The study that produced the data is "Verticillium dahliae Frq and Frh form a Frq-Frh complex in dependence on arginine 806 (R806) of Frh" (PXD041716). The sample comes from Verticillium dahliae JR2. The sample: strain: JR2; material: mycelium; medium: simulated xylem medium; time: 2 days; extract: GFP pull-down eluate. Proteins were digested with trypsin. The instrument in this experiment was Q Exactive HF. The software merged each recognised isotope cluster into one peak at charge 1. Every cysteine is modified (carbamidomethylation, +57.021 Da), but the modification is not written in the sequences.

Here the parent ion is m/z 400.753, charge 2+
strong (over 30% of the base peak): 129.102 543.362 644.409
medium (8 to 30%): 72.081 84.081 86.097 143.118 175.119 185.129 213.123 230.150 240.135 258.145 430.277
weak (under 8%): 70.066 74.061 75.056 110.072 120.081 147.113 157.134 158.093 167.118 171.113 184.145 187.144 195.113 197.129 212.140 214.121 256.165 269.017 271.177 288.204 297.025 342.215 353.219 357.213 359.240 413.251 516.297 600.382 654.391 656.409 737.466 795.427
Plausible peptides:
* EKIAALR 0.85
* KELAALR 0.05
The evidence is split between these peptides.
Modified residues: none
Bonds covered: 5 of 6
Precursor neutral mass: 799.491 Da
Identified fragments (first sequence):
y1 175.119
y2 288.204
y3 359.240
y4 430.277
y5 543.362
b2 258.145
y1-NH3 158.093
y2-NH3 271.177
y3-NH3 342.215
y4-NH3 413.251
b2-H2O 240.135
b3-H2O 353.219
b4-NH3²⁺ 213.123
a2 230.150
int IA-CO 157.134
int IA 185.129
int IAA 256.165
imm(K-NH3) 84.081
imm(L/I) 86.097